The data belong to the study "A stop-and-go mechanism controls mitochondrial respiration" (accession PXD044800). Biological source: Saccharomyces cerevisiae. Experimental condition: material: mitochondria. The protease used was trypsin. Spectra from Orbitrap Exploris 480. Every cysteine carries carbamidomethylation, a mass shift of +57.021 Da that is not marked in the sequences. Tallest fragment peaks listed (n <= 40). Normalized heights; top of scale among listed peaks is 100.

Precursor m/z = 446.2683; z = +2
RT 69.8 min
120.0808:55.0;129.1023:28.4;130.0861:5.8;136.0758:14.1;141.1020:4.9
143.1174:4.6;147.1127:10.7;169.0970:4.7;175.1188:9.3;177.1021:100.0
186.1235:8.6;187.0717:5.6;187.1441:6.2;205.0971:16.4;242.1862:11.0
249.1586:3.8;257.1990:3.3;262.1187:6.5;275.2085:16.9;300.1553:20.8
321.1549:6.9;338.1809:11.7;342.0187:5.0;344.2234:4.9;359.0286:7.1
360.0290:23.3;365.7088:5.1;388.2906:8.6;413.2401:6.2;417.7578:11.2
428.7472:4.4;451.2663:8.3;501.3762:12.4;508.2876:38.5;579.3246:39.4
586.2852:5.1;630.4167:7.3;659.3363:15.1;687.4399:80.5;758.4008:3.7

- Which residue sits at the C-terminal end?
  Lysine (K)

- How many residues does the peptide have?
  Residue count: 8.

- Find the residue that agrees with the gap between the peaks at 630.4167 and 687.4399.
  The gap comes to 57.0232. The residue that fits is glycine (G), residue mass 57.0215.

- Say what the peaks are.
  a2: 177.1021
y6: 687.4399
Imm-F: 120.0808
y1-H2O: 129.1023
internal GEI: 300.1553
y2: 275.2085
b2: 205.0971
y4: 501.3762
y7 2+: 417.7578
internal LK: 242.1862
y1: 147.1127
y3: 388.2906
y5: 630.4167
b3: 262.1187
internal GEIL: 413.2401
y1-NH3: 130.0861
internal GE: 187.0717
y6 2+: 344.2234
y2-H2O: 257.1990

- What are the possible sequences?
  GFGEILKK (99%)

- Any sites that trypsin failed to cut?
  Yes: after K7 (1 in all).